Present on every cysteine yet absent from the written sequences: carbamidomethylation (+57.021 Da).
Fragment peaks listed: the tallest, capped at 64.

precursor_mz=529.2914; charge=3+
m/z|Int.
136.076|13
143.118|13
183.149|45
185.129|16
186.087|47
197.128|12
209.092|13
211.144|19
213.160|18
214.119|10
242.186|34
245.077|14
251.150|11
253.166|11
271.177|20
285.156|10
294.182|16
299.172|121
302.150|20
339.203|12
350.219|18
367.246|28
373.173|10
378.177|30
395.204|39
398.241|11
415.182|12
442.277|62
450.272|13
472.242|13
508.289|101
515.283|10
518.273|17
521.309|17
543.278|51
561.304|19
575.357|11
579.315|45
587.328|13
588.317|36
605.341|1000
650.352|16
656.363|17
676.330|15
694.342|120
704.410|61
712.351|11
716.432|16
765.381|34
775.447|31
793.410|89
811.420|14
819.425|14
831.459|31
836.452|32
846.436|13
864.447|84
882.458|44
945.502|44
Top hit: EPLKEDVAVPIRGY
Probability correct: 0.99
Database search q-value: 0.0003
Taxon: Caenorhabditis elegans
Residues the ladder does not order: E1-D6, R12-Y14
Identified fragments:
y3: 395.204
y4: 508.289
y5: 605.341
y6: 704.410
y7: 775.447
b6: 712.351
b7: 811.420
b8: 882.458
y3-NH3: 378.177
y5-NH3: 588.317
b2-H2O: 209.092
b4-H2O: 450.272
b5-H2O: 579.315
b6-H2O: 694.342
b7-H2O: 793.410
b8-H2O: 864.447
b11-H2O(2+): 587.328
internal PL-CO: 183.149
internal VP: 197.128
internal PL: 211.144
internal LK: 242.186
internal ED: 245.077
internal PIR: 367.246
internal KED: 373.173
internal EDVA: 415.182
internal KEDV: 472.242
imm Y: 136.076

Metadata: The sample comes from Caenorhabditis elegans. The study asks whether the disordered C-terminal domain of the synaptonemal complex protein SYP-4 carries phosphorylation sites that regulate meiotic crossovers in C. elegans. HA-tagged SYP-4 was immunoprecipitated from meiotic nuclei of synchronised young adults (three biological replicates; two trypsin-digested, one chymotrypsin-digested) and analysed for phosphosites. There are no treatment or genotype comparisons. Recorded for this sample: strain: syp-4::ha(ie29); gfp::cosa-1(meIs8); genotype: HA-tagged SYP-4, GFP-tagged COSA-1; material: meiotic nuclei from germline; time: young adult (48 hours after L1); medium: peptone-enriched nematode growth medium with E. coli OP50; treatment: bait: anti-HA antibody (SYP-4::HA); extract: anti-HA immunoprecipitation, in-gel digestion. Protease used: chymotrypsin.